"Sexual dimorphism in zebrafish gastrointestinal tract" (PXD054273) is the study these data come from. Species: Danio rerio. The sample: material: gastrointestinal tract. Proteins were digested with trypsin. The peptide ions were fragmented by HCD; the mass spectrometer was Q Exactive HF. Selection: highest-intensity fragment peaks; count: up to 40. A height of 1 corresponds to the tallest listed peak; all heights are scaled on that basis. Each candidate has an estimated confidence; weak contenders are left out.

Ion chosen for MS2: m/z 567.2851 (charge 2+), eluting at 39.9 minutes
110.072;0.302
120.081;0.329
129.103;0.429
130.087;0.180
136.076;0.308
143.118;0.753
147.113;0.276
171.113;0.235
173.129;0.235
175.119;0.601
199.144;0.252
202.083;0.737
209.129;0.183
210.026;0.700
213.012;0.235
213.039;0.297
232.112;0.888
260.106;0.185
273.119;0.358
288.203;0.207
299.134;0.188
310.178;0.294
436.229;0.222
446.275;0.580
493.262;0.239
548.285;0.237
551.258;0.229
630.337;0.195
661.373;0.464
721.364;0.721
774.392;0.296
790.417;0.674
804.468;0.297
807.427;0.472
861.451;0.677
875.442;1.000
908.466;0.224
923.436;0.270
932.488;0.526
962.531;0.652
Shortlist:
  SNAAELEMLR (99%)
Mods: none | Mass error: +0.9 ppm | Bonds covered: 7 of 9 | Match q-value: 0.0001 | From protein: Alkylglycerol monooxygenase (agmo, Q6NYE4) | Location: 386-395 | Organism: Danio rerio | Residues whose order the peaks leave open: S1-N2, E7-M8
Explained peaks: y_1 (175.119), y_2 (288.203), y_4 (548.285), y_5 (661.373), y_6 (790.417), y_7 (861.451), y_8 (932.488), b_2 (202.083), b_3 (273.119)